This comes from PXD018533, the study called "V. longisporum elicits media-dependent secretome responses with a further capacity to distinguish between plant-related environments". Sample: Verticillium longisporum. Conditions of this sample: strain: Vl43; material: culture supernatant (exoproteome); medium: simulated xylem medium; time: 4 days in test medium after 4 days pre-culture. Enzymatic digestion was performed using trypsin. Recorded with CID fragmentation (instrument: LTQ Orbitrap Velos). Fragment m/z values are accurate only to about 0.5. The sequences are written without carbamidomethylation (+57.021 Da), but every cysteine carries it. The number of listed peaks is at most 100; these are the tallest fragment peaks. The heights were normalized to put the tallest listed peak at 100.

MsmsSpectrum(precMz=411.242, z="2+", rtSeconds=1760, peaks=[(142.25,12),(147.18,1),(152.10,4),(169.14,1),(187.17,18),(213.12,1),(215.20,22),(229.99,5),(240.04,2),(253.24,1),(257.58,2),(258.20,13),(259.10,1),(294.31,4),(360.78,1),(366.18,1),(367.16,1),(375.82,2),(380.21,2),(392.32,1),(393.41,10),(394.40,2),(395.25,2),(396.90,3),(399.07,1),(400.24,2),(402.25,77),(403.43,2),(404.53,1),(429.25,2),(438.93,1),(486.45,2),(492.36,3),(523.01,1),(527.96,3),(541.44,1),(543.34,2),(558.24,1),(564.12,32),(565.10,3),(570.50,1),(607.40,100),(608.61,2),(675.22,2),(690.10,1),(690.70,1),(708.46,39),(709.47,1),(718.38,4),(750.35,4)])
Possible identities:
1. ITDVVFK (99%)
PTMs: none
Calculated monoisotopic mass: 820.4695 Da
Explained intensity: 69%
Bond coverage: 5 of 6
Precursor neutral mass: 820.469 Da
Explained peaks: [(294.31, "y2"), (393.41, "y3"), (492.36, "y4"), (607.40, "y5"), (708.46, "y6"), (215.20, "b2"), (429.25, "b4"), (187.17, "a2"), (402.25, "prec-H2O++"), (394.40, "y3 13C"), (709.47, "y6 13C")]